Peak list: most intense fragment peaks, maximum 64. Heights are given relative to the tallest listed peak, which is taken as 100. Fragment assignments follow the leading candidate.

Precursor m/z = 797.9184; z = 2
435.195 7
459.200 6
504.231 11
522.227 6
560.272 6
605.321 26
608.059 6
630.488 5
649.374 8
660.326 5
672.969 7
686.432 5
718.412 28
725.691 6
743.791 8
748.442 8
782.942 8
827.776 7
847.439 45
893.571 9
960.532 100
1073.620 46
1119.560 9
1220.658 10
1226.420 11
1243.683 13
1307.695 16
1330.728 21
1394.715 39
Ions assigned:
  435.195 int. LSSM[+15.9949]
  522.227 b5
  605.321 y5
  718.412 y6
  847.439 y7
  960.532 y8
  1073.620 y9
  1220.658 y10
  1307.695 y11
  1330.728 y12-CH4SO
  1394.715 y12
Assignment: SLSSM[+15.9949]ILEITDELK - secure
Elemental formula: C68H119N15O26S
Theoretical neutral mass: 1593.8171 Da
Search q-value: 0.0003

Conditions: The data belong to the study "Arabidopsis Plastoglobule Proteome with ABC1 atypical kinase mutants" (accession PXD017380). organism=Arabidopsis thaliana. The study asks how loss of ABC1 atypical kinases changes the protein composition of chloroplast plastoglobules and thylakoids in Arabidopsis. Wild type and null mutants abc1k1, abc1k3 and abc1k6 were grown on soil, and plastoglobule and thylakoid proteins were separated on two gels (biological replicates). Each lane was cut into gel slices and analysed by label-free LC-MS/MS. The sample: strain: Col-0; time: 2.5 weeks growth; medium: soil, 16 hour photoperiod. Enzymatic digestion was performed using trypsin. The data come from Q Exactive.